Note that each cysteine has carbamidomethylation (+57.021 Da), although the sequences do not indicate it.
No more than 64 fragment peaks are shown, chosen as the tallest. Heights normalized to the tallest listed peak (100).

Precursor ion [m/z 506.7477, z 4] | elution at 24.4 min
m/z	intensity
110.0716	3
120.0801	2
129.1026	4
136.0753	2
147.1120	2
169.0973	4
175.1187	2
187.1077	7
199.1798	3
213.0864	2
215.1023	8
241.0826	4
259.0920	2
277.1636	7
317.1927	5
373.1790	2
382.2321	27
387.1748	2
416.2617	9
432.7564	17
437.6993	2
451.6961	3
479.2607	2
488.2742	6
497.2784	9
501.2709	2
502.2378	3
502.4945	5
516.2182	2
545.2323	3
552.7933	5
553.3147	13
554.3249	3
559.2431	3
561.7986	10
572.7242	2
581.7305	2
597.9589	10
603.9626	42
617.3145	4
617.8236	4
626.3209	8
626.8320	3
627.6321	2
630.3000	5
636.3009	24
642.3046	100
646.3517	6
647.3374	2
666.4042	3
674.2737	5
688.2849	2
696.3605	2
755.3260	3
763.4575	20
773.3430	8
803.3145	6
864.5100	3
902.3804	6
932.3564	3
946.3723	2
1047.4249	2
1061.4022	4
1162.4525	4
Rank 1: VDGRSEEEEETPLHVAAR (0.99)
Modifications: none; Calculated monoisotopic mass: 2022.9607 Da; Backbone bonds with an ion: 12 of 17; Neutral mass: 2022.962 Da
Interpreted peaks: 642.3046 [y17 3+], 603.9626 [y16 3+], 382.2321 [y7 2+], 763.4575 [y7], 432.7564 [y8 2+], 553.3147 [y5], 561.7986 [y10 2+], 416.2617 [y4], 497.2784 [y9 2+], 773.3430 [b7], 626.3209 [y11 2+], 215.1023 [b2], 187.1077 [a2], 277.1636 [y5 2+], 488.2742 [y9-H2O 2+], 902.3804 [b8], 317.1927 [y3], 552.7933 [y10-H2O 2+], 502.4945 [prec-NH3 4+], 617.3145 [y11-H2O 2+], 241.0826 [internal-EE-H2O], 110.0716 [Imm-H], 864.5100 [y8], 755.3260 [b7-H2O], 451.6961 [b8 2+], 666.4042 [y6], 387.1748 [b7 2+], 259.0920 [internal-EE], 516.2182 [b9 2+], 175.1187 [y1]

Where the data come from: Recorded for this sample: run type: standard. Fragmentation: HCD. Material: synthetic peptides.